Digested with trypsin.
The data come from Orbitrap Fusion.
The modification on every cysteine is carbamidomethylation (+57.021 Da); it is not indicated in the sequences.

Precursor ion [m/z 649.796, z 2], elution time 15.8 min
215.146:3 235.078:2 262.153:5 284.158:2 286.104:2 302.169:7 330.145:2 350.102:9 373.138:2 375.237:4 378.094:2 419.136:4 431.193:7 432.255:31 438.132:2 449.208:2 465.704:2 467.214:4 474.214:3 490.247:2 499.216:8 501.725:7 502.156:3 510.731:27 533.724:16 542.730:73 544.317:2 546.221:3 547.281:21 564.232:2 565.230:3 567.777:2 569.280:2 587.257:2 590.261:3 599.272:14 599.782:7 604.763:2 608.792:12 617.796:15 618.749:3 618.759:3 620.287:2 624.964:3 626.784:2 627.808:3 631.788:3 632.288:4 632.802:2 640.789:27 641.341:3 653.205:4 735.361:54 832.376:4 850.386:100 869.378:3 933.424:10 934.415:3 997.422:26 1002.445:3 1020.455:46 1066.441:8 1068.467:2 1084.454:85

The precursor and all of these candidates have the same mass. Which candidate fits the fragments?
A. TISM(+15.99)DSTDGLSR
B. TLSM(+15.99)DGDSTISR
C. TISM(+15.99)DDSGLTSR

Candidate A: TISM(+15.99)DSTDGLSR.

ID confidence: secure, 99%
Ion assignments:
ion	m/z
y(2)	262.153
b(3)-H2O	284.158
b(3)	302.169
int. SM(+15.99)D	350.102
y(3)	375.237
b(4)-H2O	431.193
y(4)	432.255
b(4)	449.208
y(9)-CH4SO²⁺	467.214
y(9)²⁺	499.216
y(10)-CH4SO²⁺	510.731
y(10)-H2O²⁺	533.724
y(10)²⁺	542.730
b(5)-H2O	546.221
y(5)	547.281
b(5)	564.232
y(11)-H2O²⁺	590.261
y(11)²⁺	599.272
precursor-CH4SO²⁺	617.796
precursor-H2O²⁺	640.789
y(7)	735.361
y(8)-H2O	832.376
y(8)	850.386
y(9)-CH4SO	933.424
y(9)	997.422
y(10)-CH4SO	1020.455
y(10)-H2O	1066.441
y(10)	1084.454